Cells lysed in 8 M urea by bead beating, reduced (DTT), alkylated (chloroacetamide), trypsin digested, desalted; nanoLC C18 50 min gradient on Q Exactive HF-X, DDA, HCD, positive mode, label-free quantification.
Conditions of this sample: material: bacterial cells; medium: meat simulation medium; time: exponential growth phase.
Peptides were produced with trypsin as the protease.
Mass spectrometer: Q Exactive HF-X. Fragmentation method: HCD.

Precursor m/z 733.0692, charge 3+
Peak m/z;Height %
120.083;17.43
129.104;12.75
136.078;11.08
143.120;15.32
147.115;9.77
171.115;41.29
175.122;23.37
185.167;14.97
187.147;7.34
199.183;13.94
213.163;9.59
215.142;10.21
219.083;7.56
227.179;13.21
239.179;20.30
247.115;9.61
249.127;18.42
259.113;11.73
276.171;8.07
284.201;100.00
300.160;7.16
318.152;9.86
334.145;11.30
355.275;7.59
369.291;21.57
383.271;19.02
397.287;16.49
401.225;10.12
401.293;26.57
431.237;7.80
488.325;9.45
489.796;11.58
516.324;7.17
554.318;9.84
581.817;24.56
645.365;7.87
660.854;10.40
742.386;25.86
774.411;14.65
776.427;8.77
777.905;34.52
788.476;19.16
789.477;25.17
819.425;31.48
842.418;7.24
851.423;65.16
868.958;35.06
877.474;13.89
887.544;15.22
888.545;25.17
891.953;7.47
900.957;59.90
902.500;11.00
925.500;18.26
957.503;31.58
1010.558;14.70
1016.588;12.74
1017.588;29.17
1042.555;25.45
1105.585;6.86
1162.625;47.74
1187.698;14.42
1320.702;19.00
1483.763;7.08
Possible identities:
  IGLLVM[Oxidation]AYGTPYKEEDILR	confident
Elemental formula: C100H161N23O30S
Monoisotopic mass: 2196.1500 Da
Precursor mass error: +16.2 ppm
Explained intensity: 71%
Bonds covered: 15 of 18
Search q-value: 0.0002
Organism: Brochothrix thermosphacta
Neutral mass: 2196.186 Da
Fragment matches:
* 136.078 = imm(Y)
* 143.120 = a2
* 171.115 = b2
* 175.122 = y1
* 185.167 = internal LV-CO
* 199.183 = internal LL-CO
* 213.163 = internal LV
* 219.083 = internal M[Oxidation]A
* 227.179 = internal LL
* 247.115 = internal VM[Oxidation]
* 284.201 = b3
* 318.152 = internal VM[Oxidation]A
* 369.291 = a4
* 383.271 = internal GLLV
* 397.287 = b4
* 401.293 = y3
* 431.237 = internal LVM[Oxidation]A
* 516.324 = y4
* 581.817 = y9++
* 645.365 = y5
* 660.854 = y11++
* 742.386 = y12++
* 774.411 = y6
* 777.905 = y13++
* 819.425 = y14-CH4SO++
* 842.418 = y14-H2O++
* 851.423 = y14++
* 868.958 = y15-CH4SO++
* 891.953 = y15-H2O++
* 900.957 = y15++
* 902.500 = y7
* 925.500 = y16-CH4SO++
* 957.503 = y16++
* 1010.558 = y18-CH4SO++
* 1042.555 = y18++
* 1162.625 = y9
* 1320.702 = y11
* 1483.763 = y12
Likely co-fragmented peptide: EFGLEVNSVVITR/2 at m/z 731.91, with y2 276.171, b3 334.145, y4 488.325, y7 788.476, y8 887.544, y9 1016.588